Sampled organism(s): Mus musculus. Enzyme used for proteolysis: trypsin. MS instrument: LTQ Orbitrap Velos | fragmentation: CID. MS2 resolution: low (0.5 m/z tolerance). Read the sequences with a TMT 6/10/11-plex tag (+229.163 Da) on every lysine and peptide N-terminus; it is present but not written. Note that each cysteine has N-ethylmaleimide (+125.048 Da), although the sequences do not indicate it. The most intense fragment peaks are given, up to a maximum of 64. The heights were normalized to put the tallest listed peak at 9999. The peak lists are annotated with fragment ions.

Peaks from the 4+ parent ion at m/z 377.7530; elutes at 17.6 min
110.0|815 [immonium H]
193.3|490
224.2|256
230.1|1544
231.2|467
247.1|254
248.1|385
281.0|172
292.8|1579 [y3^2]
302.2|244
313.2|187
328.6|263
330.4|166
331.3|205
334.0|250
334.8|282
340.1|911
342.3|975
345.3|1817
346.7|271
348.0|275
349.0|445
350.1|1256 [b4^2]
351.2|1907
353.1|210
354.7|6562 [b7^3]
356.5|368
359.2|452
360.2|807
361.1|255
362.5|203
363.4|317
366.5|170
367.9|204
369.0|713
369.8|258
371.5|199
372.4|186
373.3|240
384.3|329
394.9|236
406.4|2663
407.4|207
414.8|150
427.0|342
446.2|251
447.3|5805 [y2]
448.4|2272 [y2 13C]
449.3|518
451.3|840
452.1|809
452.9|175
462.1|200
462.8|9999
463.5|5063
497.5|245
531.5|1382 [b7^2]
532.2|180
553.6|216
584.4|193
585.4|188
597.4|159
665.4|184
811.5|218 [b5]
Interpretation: RQAILLHAK [high]
Precursor error: +4.3 ppm; Intensity explained: 33%; Bonds covered: 4 of 8; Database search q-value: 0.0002; Organism: Mus musculus; Measured neutral mass: 1506.983 Da; Order not fixed by the main ion series: R1-I4, A8-K9